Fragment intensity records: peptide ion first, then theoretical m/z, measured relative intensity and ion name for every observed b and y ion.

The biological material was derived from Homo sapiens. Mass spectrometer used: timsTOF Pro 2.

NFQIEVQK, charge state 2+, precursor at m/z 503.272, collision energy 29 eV
BEGIN PEAKS
374.240|100 y3+
390.177|43 b3+
503.261|21 b4+
503.282|19 y4+
616.366|21 y5+
744.425|38 y6+
891.493|25 y7+
END PEAKS

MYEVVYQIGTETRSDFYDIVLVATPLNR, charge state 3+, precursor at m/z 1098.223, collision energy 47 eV
BEGIN PEAKS
295.111|11 b2+
424.154|71 b3+
442.272|66 y8++
499.299|59 y4+
523.222|27 b4+
600.346|100 y5+
622.291|11 b5+
671.383|55 y6+
770.452|11 y7+
785.354|24 b6+
883.536|12 y8+
982.604|26 y9+
1026.496|11 b8+
1083.518|54 b9+
1095.688|11 y10+
1099.491|60 b18++
1134.087|44 y20++
1210.715|14 y11+
1262.109|12 b21++
1336.190|27 y23++
1385.724|11 y24++
1435.258|11 y25++
END PEAKS

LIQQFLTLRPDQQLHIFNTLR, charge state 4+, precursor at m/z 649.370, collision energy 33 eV
BEGIN PEAKS
450.756|100 y7++
650.362|44 y5+
727.412|76 b12++
763.446|46 y6+
875.989|78 y14++
900.505|20 y7+
926.513|24 y15++
983.055|20 y16++
1056.589|98 y17++
END PEAKS

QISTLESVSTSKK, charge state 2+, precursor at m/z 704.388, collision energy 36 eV
BEGIN PEAKS
329.182|62 b3+
362.240|79 y3+
543.314|86 b5+
550.320|35 y5+
672.356|38 b6+
736.420|17 y7+
865.463|100 y8+
978.547|48 y9+
1079.594|32 y10+
1133.568|13 b11+
1166.626|57 y11+
END PEAKS

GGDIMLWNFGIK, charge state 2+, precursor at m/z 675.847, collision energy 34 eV
BEGIN PEAKS
230.077|46 b3+
260.197|26 y2+
317.218|23 y3+
343.161|71 b4+
464.287|23 y4+
474.202|12 b5+
578.330|56 y5+
587.286|36 b6+
764.409|71 y6+
877.493|100 y7+
1008.534|63 y8+
1091.498|11 b10+
1121.618|47 y9+
END PEAKS

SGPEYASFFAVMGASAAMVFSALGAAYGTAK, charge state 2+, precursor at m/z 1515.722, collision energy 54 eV
BEGIN PEAKS
539.282|47 y5+
605.257|100 b6+
610.320|82 y6+
738.378|82 y8+
922.499|27 y10+
986.425|94 b9+
1009.531|27 y11+
1156.531|20 b11+
1156.600|22 y12+
1386.709|43 y14+
1415.630|49 b14+
1457.746|22 y15+
END PEAKS

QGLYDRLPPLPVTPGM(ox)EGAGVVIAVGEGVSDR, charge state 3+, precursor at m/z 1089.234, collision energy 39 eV
BEGIN PEAKS
520.780|90 b9++
577.262|14 b5+
577.322|69 b10++
719.332|55 y7+
725.906|100 b13++
733.363|30 b6+
846.447|15 b7+
889.437|66 y9+
908.449|86 y19++
958.973|15 y20++
1002.521|32 y10+
1040.552|59 b9+
1057.033|18 y22++
1101.590|14 y11+
1132.591|15 b22++
1153.636|15 b10+
1189.133|47 b23++
1210.628|32 y25++
1345.221|59 y27++
1349.758|30 b12+
1546.292|73 b31++
END PEAKS

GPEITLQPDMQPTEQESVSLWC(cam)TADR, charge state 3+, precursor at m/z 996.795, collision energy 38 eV
BEGIN PEAKS
404.674|100 y6++
498.256|41 b5+
622.261|83 y5+
739.398|98 b7+
808.341|44 y6+
836.451|20 b8+
921.425|43 y7+
1082.519|74 b10+
1125.494|48 y19++
1194.557|56 y10+
1210.577|39 b11+
END PEAKS

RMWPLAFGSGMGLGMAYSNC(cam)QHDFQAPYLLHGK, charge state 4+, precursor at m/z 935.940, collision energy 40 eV
BEGIN PEAKS
204.134|79 y2+
341.193|52 y3+
451.739|100 b7++
474.228|48 b3+
617.797|48 b11++
646.307|35 b12++
755.402|33 b6+
796.880|15 b15++
827.477|17 y7+
902.471|33 b7+
1075.000|20 y18++
1103.546|56 b10+
1140.520|30 y19++
1169.031|80 y20++
1173.641|70 y10+
1225.573|38 y21++
1254.083|52 y22++
1288.668|20 y11+
END PEAKS

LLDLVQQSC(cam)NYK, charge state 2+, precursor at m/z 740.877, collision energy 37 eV
BEGIN PEAKS
227.175|17 b2+
310.176|8 y2+
342.202|100 b3+
424.219|11 y3+
455.286|27 b4+
554.355|22 b5+
584.250|11 y4+
671.282|18 y5+
682.413|11 b6+
799.340|30 y6+
810.472|4 b7+
897.504|2 b8+
927.399|50 y7+
1026.467|26 y8+
1139.551|12 y9+
1254.578|21 y10+
1334.641|8 b11+
1367.662|3 y11+
END PEAKS

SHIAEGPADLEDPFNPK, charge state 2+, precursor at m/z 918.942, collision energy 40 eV
BEGIN PEAKS
538.262|100 b5+
595.283|48 b6+
602.330|41 y5+
717.357|46 y6+
878.400|43 b9+
1242.600|18 y11+
1479.675|66 b14+
1593.718|100 b15+
END PEAKS